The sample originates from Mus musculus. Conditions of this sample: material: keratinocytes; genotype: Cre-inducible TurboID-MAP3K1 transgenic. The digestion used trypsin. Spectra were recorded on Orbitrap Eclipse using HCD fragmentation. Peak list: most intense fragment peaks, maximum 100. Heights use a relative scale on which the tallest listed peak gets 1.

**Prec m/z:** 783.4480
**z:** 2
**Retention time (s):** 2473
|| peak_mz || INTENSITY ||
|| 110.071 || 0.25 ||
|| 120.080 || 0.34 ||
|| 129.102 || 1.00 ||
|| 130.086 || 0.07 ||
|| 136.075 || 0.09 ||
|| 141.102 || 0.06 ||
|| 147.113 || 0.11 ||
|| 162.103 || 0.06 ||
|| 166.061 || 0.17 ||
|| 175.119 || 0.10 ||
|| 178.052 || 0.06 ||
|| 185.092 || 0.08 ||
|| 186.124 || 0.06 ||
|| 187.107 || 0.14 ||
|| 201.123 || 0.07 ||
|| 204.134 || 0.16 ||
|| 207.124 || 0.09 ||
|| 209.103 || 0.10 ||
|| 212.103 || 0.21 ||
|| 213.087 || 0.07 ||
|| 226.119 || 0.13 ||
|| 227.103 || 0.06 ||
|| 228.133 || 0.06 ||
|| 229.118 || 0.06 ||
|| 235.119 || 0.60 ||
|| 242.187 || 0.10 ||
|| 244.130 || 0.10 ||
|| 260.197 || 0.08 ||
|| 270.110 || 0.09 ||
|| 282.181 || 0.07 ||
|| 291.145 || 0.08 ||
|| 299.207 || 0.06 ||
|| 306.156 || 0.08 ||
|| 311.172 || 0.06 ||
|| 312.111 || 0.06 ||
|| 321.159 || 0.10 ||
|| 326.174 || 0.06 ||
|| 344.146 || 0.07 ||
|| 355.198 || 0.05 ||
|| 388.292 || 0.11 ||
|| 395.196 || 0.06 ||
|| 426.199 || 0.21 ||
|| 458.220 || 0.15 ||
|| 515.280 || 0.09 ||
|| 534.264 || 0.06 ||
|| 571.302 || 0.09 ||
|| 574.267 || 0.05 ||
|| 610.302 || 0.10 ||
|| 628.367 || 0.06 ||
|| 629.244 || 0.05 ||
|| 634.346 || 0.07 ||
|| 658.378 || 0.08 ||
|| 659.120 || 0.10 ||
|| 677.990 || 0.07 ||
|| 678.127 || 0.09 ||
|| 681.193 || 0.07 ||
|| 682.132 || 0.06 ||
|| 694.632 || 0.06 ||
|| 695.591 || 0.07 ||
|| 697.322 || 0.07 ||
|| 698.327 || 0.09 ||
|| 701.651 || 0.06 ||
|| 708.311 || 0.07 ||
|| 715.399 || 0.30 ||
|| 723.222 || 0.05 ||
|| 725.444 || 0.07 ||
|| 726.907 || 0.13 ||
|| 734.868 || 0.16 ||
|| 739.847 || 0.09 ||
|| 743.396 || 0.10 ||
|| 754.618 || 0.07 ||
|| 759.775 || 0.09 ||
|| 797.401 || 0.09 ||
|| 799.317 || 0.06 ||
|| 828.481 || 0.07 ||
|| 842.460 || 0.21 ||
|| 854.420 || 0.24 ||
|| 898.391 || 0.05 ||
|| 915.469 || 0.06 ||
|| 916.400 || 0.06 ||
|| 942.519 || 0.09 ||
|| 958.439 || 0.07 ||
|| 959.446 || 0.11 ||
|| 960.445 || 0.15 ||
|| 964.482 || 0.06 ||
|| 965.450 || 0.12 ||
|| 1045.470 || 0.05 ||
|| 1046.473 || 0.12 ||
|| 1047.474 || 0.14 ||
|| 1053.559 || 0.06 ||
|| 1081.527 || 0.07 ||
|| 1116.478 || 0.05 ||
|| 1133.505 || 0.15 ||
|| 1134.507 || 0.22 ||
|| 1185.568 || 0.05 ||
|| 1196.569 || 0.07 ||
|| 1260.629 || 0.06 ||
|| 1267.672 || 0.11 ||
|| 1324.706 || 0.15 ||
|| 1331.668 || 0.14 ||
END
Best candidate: LKGPDINLPE[+57.0215]VSVK
Conf.: outside chance, 35%
Neutral mass: 1564.881 Da
Fragment matches:
129.102,y1-H2O
130.086,y1-NH3
147.113,y1
242.187,b2
282.181,b3-NH3
299.207,b3
634.346,y11++
715.399,y6
726.907,y13++
828.481,y7
942.519,y8
1267.672,y11
1324.706,y12